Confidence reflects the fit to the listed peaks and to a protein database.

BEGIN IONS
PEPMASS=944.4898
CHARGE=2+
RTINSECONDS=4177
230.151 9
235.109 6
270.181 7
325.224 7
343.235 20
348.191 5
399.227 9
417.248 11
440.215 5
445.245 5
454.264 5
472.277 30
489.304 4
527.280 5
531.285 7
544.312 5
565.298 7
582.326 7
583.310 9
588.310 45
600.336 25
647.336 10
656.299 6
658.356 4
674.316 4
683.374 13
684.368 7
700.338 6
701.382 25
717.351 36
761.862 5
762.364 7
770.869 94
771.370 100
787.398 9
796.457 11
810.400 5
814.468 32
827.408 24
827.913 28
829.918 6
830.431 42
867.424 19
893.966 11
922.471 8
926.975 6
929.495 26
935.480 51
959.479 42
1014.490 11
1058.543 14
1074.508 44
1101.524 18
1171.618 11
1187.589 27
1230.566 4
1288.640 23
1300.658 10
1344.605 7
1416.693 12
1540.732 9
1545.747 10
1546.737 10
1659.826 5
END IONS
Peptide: TKLEQTLDELEGNLER (tentative, 50%) / TKLEQTLDEIEGNLER (tentative, 50%)
Measured neutral mass: 1886.965 Da
Peak assignments, taking the likeliest candidate:
| m/z | ion |
|---|---|
| 230.151 | b2 |
| 325.224 | b3-H2O |
| 343.235 | b3 |
| 417.248 | y3 |
| 454.264 | b4-H2O |
| 472.277 | b4 |
| 531.285 | y4 |
| 582.326 | b5-H2O |
| 583.310 | b5-NH3 |
| 588.310 | y5 |
| 600.336 | b5 |
| 683.374 | b6-H2O |
| 684.368 | b6-NH3 |
| 700.338 | y6-NH3 |
| 701.382 | b6 |
| 717.351 | y6 |
| 796.457 | b7-H2O |
| 814.468 | b7 |
| 829.918 | y14++ |
| 830.431 | y7 |
| 893.966 | y15++ |
| 929.495 | b8 |
| 935.480 | parent-H2O++ |
| 959.479 | y8 |
| 1058.543 | b9 |
| 1074.508 | y9 |
| 1171.618 | b10 |
| 1187.589 | y10 |
| 1288.640 | y11 |
| 1300.658 | b11 |
| 1416.693 | y12 |
| 1545.747 | y13 |
| 1546.737 | y13 iso1 |

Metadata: The sample comes from Adineta vaga. Experimental condition: material: whole animal soluble protein extract. Digestion: trypsin. The peptides were measured on timsTOF Pro.